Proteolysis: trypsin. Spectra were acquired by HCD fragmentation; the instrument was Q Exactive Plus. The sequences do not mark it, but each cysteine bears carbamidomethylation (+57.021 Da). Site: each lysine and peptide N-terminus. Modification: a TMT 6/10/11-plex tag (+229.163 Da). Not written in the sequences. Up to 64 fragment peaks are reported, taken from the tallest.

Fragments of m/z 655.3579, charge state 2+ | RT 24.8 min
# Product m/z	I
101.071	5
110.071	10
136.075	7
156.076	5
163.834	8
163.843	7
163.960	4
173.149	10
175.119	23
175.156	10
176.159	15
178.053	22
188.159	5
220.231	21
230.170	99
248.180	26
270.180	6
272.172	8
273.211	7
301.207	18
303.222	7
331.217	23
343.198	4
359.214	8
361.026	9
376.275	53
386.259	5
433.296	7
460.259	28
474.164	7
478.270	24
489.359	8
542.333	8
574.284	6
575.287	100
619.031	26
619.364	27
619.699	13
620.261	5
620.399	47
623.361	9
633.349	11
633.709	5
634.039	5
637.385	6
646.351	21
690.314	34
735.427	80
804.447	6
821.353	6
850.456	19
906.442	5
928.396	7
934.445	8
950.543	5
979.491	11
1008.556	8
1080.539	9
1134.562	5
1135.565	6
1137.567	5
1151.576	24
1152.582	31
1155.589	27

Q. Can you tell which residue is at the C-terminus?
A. That is lysine (K).

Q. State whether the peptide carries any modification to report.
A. Yes, it carries deamidation on N3.

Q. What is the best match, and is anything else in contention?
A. TEN(deam)DMLK - 99%

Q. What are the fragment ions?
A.
230.170  intact tag
303.222  a1
331.217  b1
359.214  y4-H2O++
376.275  y1
460.259  b2
489.359  y2
575.287  b3
620.399  y3
646.351  precursor-H2O++
690.314  b4
735.427  y4
821.353  b5
850.456  y5
906.442  a6
934.445  b6
979.491  y6

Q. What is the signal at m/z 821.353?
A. Assignment for m/z 821.353: b5, i.e. the first 5 residues (TENDM), charge 1+.

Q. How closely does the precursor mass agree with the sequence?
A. By calculation the m/z is 655.3573, which means an error of +0.9 ppm.